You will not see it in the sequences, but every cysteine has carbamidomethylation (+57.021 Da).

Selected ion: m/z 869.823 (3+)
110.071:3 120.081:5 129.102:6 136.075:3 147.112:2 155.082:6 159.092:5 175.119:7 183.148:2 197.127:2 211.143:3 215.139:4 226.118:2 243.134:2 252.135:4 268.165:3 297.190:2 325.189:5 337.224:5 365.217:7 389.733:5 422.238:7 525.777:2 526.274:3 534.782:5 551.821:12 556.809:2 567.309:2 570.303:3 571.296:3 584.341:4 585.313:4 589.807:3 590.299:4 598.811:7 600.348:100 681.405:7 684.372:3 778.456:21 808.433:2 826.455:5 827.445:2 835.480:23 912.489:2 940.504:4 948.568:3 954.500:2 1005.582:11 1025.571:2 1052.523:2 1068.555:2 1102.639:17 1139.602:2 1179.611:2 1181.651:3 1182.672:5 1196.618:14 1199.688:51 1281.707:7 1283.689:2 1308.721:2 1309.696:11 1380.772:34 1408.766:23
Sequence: ELWRQLNQAGLVPPGLGPPPQALR (confidence 0.99)
Modified residues: none; Chemical formula: C119H191N35O31; Monoisotopic mass: 2606.4445 Da; Intensity explained: 87%; Neutral mass: 2606.447 Da; Order not fixed by the main ion series: E1-L2, W3-R4, Q5-L6, P19-L23
Ion assignments: y1 175.12, y6 681.41, y7 778.46, y7++ 389.73, y8 835.48, y9 948.57, y10 1005.58, y11 1102.64, y11++ 551.82, y12 1199.69, y12++ 600.35, b2 243.13, b4 585.31, b6 826.46, b7 940.50, b8 1068.56, b8++ 534.78, b9 1139.60, b9++ 570.30, b10 1196.62, b10++ 598.81, b11 1309.70, b12 1408.77, y12-NH3 1182.67, b4-H2O 567.31, b8-H2O++ 525.78, b8-NH3++ 526.27, b10-H2O++ 589.81, b10-NH3++ 590.30, a2 215.14, a11 1281.71, a12 1380.77, internal PG 155.08, internal VP 197.13, internal PQ 226.12, internal PPG 252.14, internal PGL 268.17, internal PGLG 325.19, internal PPGL 365.22, internal PPGLG 422.24, Imm-W 159.09

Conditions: The sample: run type: standard. Fragmented by HCD. The sample consists of synthetic peptides.